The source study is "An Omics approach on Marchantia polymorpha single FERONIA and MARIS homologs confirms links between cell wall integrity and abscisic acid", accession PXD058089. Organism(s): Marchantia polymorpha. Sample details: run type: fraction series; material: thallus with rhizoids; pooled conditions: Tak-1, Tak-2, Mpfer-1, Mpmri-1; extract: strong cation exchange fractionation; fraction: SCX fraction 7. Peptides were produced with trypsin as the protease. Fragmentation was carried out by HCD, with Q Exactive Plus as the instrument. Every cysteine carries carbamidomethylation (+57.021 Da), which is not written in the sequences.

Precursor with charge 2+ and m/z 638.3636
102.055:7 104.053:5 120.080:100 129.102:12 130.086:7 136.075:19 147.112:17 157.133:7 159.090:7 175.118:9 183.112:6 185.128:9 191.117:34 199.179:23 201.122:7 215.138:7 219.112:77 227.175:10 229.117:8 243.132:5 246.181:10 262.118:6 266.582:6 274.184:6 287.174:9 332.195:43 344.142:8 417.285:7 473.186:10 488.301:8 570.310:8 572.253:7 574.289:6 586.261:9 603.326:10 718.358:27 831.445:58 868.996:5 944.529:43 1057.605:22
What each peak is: 147.112 -> y(1) +K, 246.181 -> y(2) +V, 488.301 -> y(4) +LE, 603.326 -> y(5) +D, 718.358 -> y(6) +D, 831.445 -> y(7) +I, 944.529 -> y(8) +L, 1057.605 -> y(9) +L, 219.112 -> b(2) +FA, 332.195 -> b(3) +L, 129.102 -> y(1)-H2O, 130.086 -> y(1)-NH3, 191.117 -> a(2), 157.133 -> int. AL-CO, 185.128 -> int. AL, 199.179 -> int. LL-CO, 201.122 -> int. ID-CO, 215.138 -> int. LE-CO, 227.175 -> int. LL, 229.117 -> int. ID, 243.132 -> int. LE, 344.142 -> int. IDD, 473.186 -> int. DDLE, 102.055 -> E immonium, 120.080 -> F immonium
Top candidate: FALLIDDLEVK
Reliability: near certain, 99%
Formula: C60H98N12O18
Mass error: +0.3 ppm
Intensity explained: 83%
Observed mass: 1274.713 Da
Residues whose order the peaks leave open: F1-A2, L8-E9